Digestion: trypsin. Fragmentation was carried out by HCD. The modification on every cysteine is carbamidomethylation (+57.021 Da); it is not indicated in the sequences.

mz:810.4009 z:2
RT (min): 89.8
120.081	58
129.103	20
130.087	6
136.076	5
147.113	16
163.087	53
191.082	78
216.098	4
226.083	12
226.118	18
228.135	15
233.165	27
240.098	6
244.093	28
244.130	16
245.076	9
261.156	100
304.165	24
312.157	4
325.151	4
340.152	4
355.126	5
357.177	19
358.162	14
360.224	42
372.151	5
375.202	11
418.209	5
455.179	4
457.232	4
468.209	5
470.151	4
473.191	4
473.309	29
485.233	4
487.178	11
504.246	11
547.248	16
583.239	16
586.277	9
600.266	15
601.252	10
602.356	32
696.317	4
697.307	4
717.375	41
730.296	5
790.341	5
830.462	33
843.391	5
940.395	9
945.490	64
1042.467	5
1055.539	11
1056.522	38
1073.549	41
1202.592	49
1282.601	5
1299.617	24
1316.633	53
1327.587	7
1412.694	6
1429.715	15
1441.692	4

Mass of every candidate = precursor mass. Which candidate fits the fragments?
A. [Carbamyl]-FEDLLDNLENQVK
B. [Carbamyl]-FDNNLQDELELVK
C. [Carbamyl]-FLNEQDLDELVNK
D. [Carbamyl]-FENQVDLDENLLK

It is C, [Carbamyl]-FLNEQDLDELVNK.

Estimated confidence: 99%
Fragment assignments: 120.081 imm. F; 129.103 y1-H2O; 130.087 y1-NH3; 147.113 y1; 163.087 a1; 191.082 b1; 216.098 internal NE-CO; 226.083 internal NE-H2O; 228.135 internal LN; 244.093 internal NE; 244.130 y2-NH3; 245.076 internal DE; 261.156 y2; 304.165 b2; 340.152 internal LDE-H2O; 357.177 internal LNE; 358.162 internal LDE; 360.224 y3; 372.151 internal NEQ; 418.209 b3; 457.232 internal DELV; 473.191 internal DLDE; 473.309 y4; 485.233 internal LNEQ; 487.178 internal NEQD; 547.248 b4; 602.356 y5; 717.375 y6; 790.341 b6; 830.462 y7; 945.490 y8; 1055.539 y9-H2O; 1056.522 y9-NH3; 1073.549 y9; 1202.592 y10; 1299.617 y11-NH3; 1316.633 y11; 1412.694 y12-NH3; 1429.715 y12